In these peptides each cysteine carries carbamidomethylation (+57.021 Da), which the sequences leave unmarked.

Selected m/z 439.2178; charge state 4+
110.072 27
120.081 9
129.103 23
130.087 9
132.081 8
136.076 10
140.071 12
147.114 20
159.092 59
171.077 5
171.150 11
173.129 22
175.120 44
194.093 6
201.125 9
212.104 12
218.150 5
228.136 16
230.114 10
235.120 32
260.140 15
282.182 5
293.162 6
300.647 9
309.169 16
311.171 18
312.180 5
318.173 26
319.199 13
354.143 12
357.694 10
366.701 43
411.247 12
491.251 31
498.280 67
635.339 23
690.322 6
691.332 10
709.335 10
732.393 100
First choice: QTVM(ox)TSATWPHSVHR
How sure: 0.99
Chemical formula: C75H116N24O23S; Cleavages seen: 7 of 14
Annotation:
175.120  y1
312.180  y2
411.247  y3
498.280  y4
635.339  y5
318.173  y5^2
732.393  y6
366.701  y6^2
230.114  b2
309.169  y5-18^2
357.694  y6-18^2
212.104  b2-18
311.171  b3-18
173.129  int(TV-28)
201.125  int(TV)
235.120  int(PH)
110.072  imm H
159.092  imm W

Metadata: Sample organism: Homo sapiens. Proteolysis: trypsin. Fragmented using HCD.